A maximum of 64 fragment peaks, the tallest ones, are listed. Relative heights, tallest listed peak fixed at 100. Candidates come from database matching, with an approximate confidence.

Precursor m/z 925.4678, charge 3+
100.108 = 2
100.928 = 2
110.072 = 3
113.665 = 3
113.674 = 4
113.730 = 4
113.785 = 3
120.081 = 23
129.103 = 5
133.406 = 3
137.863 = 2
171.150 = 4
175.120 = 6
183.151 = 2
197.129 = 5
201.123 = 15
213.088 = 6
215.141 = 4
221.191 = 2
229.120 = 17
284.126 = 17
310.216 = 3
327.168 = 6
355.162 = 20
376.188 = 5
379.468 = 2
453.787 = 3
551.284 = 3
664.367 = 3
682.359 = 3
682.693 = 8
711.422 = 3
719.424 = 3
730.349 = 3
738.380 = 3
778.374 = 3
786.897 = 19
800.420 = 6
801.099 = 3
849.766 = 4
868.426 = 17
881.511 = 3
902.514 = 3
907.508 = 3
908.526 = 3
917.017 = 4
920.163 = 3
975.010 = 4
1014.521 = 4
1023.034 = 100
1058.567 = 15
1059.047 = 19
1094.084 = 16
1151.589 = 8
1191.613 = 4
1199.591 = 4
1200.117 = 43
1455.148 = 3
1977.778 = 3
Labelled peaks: 120.081 [immonium F] | 175.120 [y1] | 197.129 [PV internal] | 201.123 [a2] | 213.088 [PD internal] | 229.120 [b2] | 284.126 [PDA internal] | 310.216 [PVI internal] | 355.162 [PDAA internal] | 376.188 [b3] | 551.284 [y9-17^2] | 730.349 [b7] | 738.380 [y13^2] | 778.374 [y14-17^2] | 786.897 [y14^2] | 868.426 [y15^2] | 1014.521 [y18-17^2] | 1023.034 [y18^2] | 1058.567 [y19^2] | 1094.084 [y20^2] | 1151.589 [y21^2] | 1191.613 [y22-17^2] | 1200.117 [y22^2]
Best match: DLFPDAAPVIYPGENGLEMIREATR
Assignment confidence: fairly high, 90%
Monoisotopic mass: 2773.3745 Da
Precursor mass error: +2.5 ppm
Share of listed intensity explained: 72%
Cleavages seen: 10 of 24
Protein match: LarA-like N-terminal domain-containing protein (SAMN02745219_01411, A0A1M6F9H2)
Residues: 40-64

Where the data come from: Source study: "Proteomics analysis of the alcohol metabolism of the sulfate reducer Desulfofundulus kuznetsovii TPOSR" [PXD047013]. The sample analysed here came from Desulfofundulus sp. TPOSR. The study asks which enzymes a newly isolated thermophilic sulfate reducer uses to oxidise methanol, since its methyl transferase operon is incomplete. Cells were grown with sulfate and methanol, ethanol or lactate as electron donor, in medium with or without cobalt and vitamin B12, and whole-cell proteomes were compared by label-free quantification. Sample conditions: strain: TPOSR (DSM 110707); genome: GCF_011393055.1; material: cells; treatment: lactate (20 mM) as electron donor; time: mid-exponential phase. The sample was digested using trypsin. Note that the data were acquired on Orbitrap Exploris 480 with HCD fragmentation.